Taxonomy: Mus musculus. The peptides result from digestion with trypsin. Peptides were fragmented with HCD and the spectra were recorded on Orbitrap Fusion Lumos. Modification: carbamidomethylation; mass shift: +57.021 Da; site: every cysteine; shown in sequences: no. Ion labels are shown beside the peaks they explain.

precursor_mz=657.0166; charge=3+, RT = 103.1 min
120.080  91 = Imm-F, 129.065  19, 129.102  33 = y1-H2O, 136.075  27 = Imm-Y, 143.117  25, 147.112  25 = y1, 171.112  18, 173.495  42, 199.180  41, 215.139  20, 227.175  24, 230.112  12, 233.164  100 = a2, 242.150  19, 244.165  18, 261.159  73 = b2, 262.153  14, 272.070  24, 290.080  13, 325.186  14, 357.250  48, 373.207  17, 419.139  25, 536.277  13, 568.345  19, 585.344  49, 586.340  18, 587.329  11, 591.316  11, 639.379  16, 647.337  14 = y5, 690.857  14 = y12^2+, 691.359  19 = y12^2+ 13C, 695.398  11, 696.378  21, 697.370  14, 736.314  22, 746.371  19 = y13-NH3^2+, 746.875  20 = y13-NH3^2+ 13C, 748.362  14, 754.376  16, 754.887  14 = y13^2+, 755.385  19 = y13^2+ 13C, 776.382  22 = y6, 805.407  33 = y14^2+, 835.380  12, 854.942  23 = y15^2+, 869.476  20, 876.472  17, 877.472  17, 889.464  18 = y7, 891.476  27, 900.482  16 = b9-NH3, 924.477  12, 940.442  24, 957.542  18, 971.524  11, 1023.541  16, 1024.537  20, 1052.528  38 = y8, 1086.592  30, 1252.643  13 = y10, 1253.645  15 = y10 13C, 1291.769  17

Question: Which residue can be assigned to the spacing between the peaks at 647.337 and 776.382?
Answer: Peak-to-peak difference 129.045; matches glutamate (E), residue mass 129.043.

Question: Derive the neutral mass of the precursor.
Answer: Neutral mass: 1968.028 Da; formula: (m/z − 1.00728) × 3.

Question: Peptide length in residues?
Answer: Its length is 17 residues.

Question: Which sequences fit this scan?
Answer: FLVTQGASIYIENKEEK (prob. 0.99)
Probable co-eluting peptide: ECFYQPMPLK (2+), giving 290.080 = b2; 357.250 = y3; 585.344 = y5; 876.472 = y7; 1023.541 = y8